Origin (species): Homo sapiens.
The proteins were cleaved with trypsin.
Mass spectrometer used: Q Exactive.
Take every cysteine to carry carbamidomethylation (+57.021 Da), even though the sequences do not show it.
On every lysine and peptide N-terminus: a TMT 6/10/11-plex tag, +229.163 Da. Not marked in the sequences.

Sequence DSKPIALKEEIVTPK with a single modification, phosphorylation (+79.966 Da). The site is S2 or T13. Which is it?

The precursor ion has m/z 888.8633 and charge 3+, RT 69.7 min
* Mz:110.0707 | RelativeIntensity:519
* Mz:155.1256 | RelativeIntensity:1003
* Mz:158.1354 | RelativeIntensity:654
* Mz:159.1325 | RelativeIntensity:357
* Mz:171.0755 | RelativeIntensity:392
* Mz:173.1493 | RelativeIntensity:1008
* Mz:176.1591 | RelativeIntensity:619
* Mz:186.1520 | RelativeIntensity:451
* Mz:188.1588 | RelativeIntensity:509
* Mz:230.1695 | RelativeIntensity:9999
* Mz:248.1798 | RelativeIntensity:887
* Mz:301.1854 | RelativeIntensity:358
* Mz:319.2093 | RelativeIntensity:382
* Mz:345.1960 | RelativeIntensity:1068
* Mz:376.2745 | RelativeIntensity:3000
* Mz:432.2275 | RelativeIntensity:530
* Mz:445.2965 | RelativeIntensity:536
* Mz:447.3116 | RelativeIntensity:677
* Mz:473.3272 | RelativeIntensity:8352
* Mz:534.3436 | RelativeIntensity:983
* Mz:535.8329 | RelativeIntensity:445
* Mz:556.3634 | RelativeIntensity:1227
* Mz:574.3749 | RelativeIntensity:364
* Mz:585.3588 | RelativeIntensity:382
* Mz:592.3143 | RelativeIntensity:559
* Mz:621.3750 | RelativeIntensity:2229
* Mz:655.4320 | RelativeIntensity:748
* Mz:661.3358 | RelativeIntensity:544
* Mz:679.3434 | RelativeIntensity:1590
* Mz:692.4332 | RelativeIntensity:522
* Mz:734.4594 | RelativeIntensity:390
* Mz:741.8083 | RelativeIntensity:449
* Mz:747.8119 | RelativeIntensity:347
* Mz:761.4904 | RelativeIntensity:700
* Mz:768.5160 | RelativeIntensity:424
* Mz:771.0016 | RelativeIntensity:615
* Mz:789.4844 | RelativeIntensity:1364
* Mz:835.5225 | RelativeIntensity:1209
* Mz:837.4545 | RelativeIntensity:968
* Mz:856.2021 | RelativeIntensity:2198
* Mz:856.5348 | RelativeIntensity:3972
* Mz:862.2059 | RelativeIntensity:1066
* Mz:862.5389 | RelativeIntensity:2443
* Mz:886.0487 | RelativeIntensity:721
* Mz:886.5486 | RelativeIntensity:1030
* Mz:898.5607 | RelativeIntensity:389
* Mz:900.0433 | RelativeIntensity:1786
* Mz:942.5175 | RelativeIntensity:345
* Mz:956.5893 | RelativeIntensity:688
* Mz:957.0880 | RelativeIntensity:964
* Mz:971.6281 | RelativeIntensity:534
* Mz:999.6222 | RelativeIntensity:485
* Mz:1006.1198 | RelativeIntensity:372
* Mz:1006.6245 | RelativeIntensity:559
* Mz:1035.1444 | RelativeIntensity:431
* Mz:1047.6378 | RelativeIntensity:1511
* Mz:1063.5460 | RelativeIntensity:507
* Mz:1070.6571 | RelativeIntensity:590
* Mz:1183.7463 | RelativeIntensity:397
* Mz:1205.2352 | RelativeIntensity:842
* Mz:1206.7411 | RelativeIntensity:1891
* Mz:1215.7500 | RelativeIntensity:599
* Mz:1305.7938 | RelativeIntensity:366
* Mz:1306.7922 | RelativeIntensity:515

The modified residue is T13: DSKPIALKEEIVT(ph)PK. The assignment to T13 agrees with b3+ at 789.4844, b9++ at 835.5225 and b10++ at 900.0433, while the assignment to S2 does not.

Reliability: confident
What each peak is: tag ion 230.1695, b1+ 345.1960, y1+ 376.2745, b2+ 432.2275, int SK 445.2965, y2+ 473.3272, b6++ 535.8329, y3-H3PO4+ 556.3634, y4-H3PO4+ 655.4320, y8-H3PO4++ 692.4332, a3+ 761.4904, y5-H3PO4+ 768.5160, b8++ 771.0016, b3+ 789.4844, b9++ 835.5225, p-H3PO4+++ 856.2021, p-H3PO4+++ isotope 856.5348, b10++ 900.0433, b11++ 956.5893, b11++ isotope 957.0880, a5+ 971.6281, b5+ 999.6222, b12++ 1006.1198, b12++ isotope 1006.6245, b13-H3PO4++ 1047.6378, b6+ 1070.6571, b7+ 1183.7463